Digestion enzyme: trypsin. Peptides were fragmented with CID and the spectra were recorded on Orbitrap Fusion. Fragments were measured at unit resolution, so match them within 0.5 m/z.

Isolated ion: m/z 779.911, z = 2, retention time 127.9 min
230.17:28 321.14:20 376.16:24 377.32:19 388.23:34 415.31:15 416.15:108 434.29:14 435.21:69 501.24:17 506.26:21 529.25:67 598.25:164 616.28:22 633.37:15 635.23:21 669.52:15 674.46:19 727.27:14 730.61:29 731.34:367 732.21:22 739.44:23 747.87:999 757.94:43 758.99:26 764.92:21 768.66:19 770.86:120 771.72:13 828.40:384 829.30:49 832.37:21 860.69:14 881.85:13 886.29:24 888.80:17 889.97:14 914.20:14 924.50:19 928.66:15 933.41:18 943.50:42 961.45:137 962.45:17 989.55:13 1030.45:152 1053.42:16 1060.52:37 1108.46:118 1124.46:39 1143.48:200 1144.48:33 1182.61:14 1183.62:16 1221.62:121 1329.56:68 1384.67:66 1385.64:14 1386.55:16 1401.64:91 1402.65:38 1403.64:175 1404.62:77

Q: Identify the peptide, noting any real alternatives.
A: [+229.1629]-WISDTEFIYR
ID confidence: 99%

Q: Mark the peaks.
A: 388.23 = a1 | 416.15 = b1 | 529.25 = b2 | 598.25 = y4 | 616.28 = b3 | 731.34 = b4 | 732.21 = b4 isotope | 770.86 = precursor-H2O 2+ | 828.40 = y6 | 829.30 = y6 isotope | 832.37 = b5 | 961.45 = b6 | 962.45 = b6 isotope | 1030.45 = y8 | 1108.46 = b7 | 1143.48 = y9 | 1144.48 = y9 isotope | 1221.62 = b8 | 1384.67 = b9 | 1385.64 = b9 isotope